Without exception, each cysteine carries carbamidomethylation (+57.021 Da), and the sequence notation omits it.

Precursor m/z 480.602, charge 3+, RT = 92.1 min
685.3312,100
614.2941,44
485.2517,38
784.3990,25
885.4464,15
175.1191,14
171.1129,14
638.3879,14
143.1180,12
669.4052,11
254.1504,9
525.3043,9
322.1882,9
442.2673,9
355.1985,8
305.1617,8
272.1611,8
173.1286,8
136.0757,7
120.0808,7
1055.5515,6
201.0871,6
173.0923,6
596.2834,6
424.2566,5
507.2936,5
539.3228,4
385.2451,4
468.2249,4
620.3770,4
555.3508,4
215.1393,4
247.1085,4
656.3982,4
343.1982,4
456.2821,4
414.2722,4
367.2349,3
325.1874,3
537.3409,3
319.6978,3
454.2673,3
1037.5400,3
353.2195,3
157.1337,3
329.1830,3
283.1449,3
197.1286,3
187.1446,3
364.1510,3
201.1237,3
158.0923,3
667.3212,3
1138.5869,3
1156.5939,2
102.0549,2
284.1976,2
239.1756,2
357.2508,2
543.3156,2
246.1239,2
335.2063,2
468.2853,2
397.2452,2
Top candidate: VALTALSVAEYFR
Estimated confidence: 70%
Alternative assignments: VALTASLVAEYFR, 25%
Two adjacent residues could be the other way round.
Interpreted peaks (top candidate): {"102.05": "immonium E", "120.08": "immonium F", "136.08": "immonium Y", "143.12": "a2+", "158.09": "y1-NH3+", "171.11": "b2+", "173.09": "TA internal", "173.13": "LS-CO internal", "175.12": "y1+", "187.14": "LT-CO internal", "197.13": "LT-H2O internal", "201.09": "AE internal", "201.12": "LS internal", "215.14": "LT internal", "254.15": "ALS-H2O internal", "272.16": "ALS internal", "284.20": "b3+", "305.16": "y2-NH3+", "322.19": "y2+", "357.25": "a4+", "364.15": "AEY internal", "367.23": "b4-H2O+", "385.25": "b4+", "456.28": "b5+", "468.22": "y3-NH3+", "485.25": "y3+", "596.28": "y4-H2O+", "614.29": "y4+", "638.39": "b7-H2O+", "656.40": "b7+", "667.32": "y5-H2O+", "685.33": "y5+", "784.40": "y6+", "1037.54": "y9-H2O+", "1055.55": "y9+", "1138.59": "y10-H2O+", "1156.59": "y10+"}

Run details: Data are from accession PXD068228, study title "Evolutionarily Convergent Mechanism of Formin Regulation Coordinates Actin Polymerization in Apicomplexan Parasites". The material is from Toxoplasma gondii ME49. The protease used was trypsin. MS used: Orbitrap Eclipse.